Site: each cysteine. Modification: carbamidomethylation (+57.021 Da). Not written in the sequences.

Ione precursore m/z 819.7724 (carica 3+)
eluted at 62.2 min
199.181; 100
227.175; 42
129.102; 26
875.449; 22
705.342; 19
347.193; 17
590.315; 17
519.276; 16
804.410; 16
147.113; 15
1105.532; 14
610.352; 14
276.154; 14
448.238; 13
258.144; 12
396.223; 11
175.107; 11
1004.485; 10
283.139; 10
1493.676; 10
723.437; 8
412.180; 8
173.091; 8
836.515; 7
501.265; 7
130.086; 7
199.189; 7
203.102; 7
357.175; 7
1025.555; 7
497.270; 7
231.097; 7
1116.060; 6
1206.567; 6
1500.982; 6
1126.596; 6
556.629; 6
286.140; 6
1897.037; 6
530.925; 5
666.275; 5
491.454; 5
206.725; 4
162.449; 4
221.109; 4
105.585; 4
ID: LILN(-17.03)GKTLKGETTTEAVDAATAEK (confidence 0.70) / another sequence or form (confidence 0.30)
Observed mass: 2456.295 Da
Fragment matches:
147.113: y1
276.154: y2
347.193: y3
448.238: y4
519.276: y5
590.315: y6
705.342: y7
804.410: y8
875.449: y9
1004.485: y10
1105.532: y11
1206.567: y12
1493.676: y15
1116.060: y22++
227.175: b2
723.437: b7
836.515: b8
129.102: y1-H2O
130.086: y1-NH3
258.144: y2-H2O
501.265: y5-H2O
199.181: a2
173.091: int AT
175.107: int TT-CO
203.102: int TT
231.097: int ET
283.139: int N(-17.03)GK
286.140: int AVD
357.175: int AVDA
396.223: int LN(-17.03)GK

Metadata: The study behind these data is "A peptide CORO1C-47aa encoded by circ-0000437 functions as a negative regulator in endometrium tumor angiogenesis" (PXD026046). Sample organism: Homo sapiens. Anti-HA or IgG immunoprecipitates digested to peptides; Easy-nLC 1000 C18 nanoLC, 195 min acetonitrile gradient; LTQ Orbitrap Elite positive mode, data-dependent top-10 HCD MS/MS. Experimental condition: strain: HEC-1-B; material: cells; treatment: IgG control immunoprecipitation. Peptides were generated by digestion with trypsin. Fragmentation by HCD; spectra measured on LTQ Orbitrap Elite.